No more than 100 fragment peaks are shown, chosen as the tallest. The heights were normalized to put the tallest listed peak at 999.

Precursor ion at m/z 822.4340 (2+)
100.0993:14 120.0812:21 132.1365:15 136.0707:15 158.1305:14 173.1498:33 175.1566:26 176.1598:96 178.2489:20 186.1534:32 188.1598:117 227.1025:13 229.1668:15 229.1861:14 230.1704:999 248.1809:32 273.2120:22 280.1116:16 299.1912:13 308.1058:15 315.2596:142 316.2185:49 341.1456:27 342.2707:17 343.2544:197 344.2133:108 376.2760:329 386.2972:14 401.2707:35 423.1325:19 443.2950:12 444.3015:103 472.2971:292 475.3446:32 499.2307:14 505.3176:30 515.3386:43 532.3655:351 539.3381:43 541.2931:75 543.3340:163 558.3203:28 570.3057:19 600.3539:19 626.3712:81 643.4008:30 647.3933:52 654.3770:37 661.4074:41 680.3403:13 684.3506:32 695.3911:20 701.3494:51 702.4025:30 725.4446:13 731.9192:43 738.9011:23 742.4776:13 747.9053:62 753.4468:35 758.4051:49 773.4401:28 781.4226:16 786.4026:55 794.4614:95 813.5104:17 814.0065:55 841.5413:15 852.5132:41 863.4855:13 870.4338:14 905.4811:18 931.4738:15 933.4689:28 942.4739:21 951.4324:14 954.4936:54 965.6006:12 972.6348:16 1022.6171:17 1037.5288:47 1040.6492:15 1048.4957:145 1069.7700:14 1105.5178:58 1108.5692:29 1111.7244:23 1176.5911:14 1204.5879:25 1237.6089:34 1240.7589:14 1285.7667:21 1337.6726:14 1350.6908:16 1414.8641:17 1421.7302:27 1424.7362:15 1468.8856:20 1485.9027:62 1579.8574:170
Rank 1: [TMT6plex]-LEAM[Oxidation]C[Carbamidomethyl]FDGVK[TMT6plex]
Conf.: 99%
Theoretical neutral mass: 1642.8464 Da
Error: +4.3 ppm
Explained intensity: 60%
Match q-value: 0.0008
Source protein: Eukaryotic translation initiation factor 1A, X-chromosomal (EIF1AX, P47813)
Protein positions: 47-56
Observed mass: 1642.853 Da
Residues whose order the peaks leave open: none
Fragment ions:
* 376.2760 = y1
* 475.3446 = y2
* 532.3655 = y3
* 647.3933 = y4
* 794.4614 = y5
* 954.4936 = y6
* 343.2544 = b1
* 472.2971 = b2
* 543.3340 = b3
* 1037.5288 = y7-CH4SO
* 1108.5692 = y8-CH4SO
* 1237.6089 = y9-CH4SO
* 626.3712 = b4-CH4SO
* 786.4026 = b5-CH4SO
* 933.4689 = b6-CH4SO
* 1048.4957 = b7-CH4SO
* 1105.5178 = b8-CH4SO
* 1204.5879 = b9-CH4SO
* 315.2596 = a1
* 444.3015 = a2
* 515.3386 = a3
* 423.1325 = int C[Carbamidomethyl]FD
* 120.0812 = imm F
* 230.1704 = intact tag

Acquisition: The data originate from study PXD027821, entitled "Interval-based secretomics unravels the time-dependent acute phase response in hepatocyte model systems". The sample was obtained from Homo sapiens. Recorded for this sample: material: secretome (cell culture supernatant). Digest: trypsin. The instrument was Q Exactive.